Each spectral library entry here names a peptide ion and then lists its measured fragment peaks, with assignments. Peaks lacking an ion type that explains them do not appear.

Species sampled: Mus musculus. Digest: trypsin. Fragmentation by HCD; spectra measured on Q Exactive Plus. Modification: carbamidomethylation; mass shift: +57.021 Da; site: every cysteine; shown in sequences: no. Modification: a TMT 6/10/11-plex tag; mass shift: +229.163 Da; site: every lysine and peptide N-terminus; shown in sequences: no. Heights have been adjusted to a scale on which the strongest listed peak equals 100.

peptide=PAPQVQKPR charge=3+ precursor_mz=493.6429
[101.07,5.3] "immonium Q";
[112.09,6.8] "immonium R-17";
[157.11,3.4] "y1-18";
[158.09,10.0] "y1-17";
[175.12,22.2] "y1";
[230.17,100.0] "whole tag";
[255.14,15.5] "y2-17";
[272.17,15.5] "y2";
[325.19,4.2] "internal PQV";
[370.26,10.7] "a2";
[398.26,44.7] "b2";
[487.97,4.8] "precursor-17(3+)";
[541.34,37.7] "y7(2+)";
[576.85,6.2] "y8(2+)";
[585.39,3.6] "internal VQK";
[595.38,4.9] "b7-18(2+)";
[604.38,9.3] "b7(2+)";
[612.40,3.8] "y3-17";
[623.37,14.8] "b4";
[722.44,3.8] "b5";
[757.48,6.4] "y4";
[810.50,4.1] "internal PQVQK";
[856.55,5.0] "y5";
[1081.66,12.8] "y7";
[1152.70,5.7] "y8"
Confidence: near certain, 99%

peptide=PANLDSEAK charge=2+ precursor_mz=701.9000
[230.17,100.0] "whole tag";
[370.26,6.2] "a2";
[376.27,18.6] "y1";
[398.26,9.6] "b2";
[447.31,15.4] "y2";
[484.31,2.3] "a3";
[512.30,11.0] "b3";
[597.39,3.3] "a4";
[625.39,4.3] "b4";
[663.39,23.0] "y4";
[692.90,3.1] "precursor-18(2+)";
[693.39,9.3] "precursor-17(2+)";
[740.41,20.1] "b5";
[778.41,6.7] "y5";
[827.44,3.2] "b6";
[891.49,4.4] "y6";
[928.49,1.9] "a7";
[956.48,5.8] "b7";
[1005.54,3.7] "y7";
[1027.52,2.6] "b8"
Confidence: near certain, 99%

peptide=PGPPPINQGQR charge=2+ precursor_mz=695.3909
[101.07,2.2] "immonium Q";
[112.09,1.3] "immonium R-17";
[158.09,5.7] "y1-17";
[175.12,20.5] "y1";
[230.17,100.0] "whole tag";
[286.15,1.8] "y2-17";
[327.22,1.4] "b1";
[343.17,3.6] "y3-17";
[356.25,7.9] "a2";
[360.20,3.0] "y3";
[384.24,42.7] "b2";
[406.72,1.5] "y7(2+)";
[422.24,1.6] "internal PPIN";
[471.23,1.6] "y4-17";
[481.29,7.3] "b3";
[488.25,1.5] "y4";
[503.77,4.3] "y9(2+)";
[585.27,5.7] "y5-17";
[602.30,1.6] "y5";
[686.88,3.6] "precursor-17(2+)";
[760.49,8.6] "a6";
[788.48,8.8] "b6";
[812.43,3.9] "y7";
[892.46,4.5] "y8-17";
[902.53,11.4] "b7";
[909.49,13.6] "y8";
[989.51,1.6] "y9-17";
[1006.54,15.2] "y9";
[1063.56,12.8] "y10"
Confidence: near certain, 99%